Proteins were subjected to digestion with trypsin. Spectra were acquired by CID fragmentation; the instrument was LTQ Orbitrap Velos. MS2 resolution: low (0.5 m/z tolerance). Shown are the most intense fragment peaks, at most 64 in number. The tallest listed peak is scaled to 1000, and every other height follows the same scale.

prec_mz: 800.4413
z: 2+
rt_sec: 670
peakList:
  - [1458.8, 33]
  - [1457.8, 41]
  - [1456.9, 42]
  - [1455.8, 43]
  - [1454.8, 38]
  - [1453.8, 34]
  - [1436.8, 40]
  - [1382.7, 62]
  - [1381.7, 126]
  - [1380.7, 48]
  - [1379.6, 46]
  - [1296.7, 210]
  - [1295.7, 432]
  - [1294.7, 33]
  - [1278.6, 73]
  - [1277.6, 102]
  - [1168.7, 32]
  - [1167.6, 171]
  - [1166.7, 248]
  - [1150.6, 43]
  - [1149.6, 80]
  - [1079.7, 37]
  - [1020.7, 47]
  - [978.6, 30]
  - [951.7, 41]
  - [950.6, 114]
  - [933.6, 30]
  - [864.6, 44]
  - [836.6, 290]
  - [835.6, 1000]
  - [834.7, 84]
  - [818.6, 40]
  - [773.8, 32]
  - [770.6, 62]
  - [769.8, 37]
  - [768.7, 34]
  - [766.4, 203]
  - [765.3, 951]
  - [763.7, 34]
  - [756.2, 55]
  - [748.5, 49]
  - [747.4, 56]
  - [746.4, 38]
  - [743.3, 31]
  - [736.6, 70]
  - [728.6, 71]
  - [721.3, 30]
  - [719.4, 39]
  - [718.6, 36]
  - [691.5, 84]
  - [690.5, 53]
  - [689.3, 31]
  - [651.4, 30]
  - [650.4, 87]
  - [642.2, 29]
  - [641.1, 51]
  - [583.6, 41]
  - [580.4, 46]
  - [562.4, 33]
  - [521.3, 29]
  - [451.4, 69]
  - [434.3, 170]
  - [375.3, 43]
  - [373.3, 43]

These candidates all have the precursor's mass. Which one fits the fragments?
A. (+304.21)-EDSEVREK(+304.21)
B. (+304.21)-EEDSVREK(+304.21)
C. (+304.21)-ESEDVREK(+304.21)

The answer is C, (+304.21)-ESEDVREK(+304.21). For the b and y ions, the match counts are 11 for A, 11 for B and 15 for C.

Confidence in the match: 0.99
What each peak is: 835.6 [y4], 765.3 [b4], 836.6 [y4 iso1], 1166.7 [y7], 766.4 [b4 iso1], 1167.6 [y7 iso1], 434.3 [b1], 950.6 [y5], 650.4 [b3], 1149.6 [b7], 736.6 [y3], 451.4 [y1], 747.4 [b4-H2O], 1020.7 [b6], 580.4 [y2], 864.6 [b5], 1150.6 [b7 iso1], 951.7 [y5 iso1], 818.6 [y4-NH3], 719.4 [y3-NH3], 1079.7 [y6], 718.6 [y3-H2O], 562.4 [y2-H2O], 933.6 [y5-NH3], 651.4 [b3 iso1], 521.3 [b2]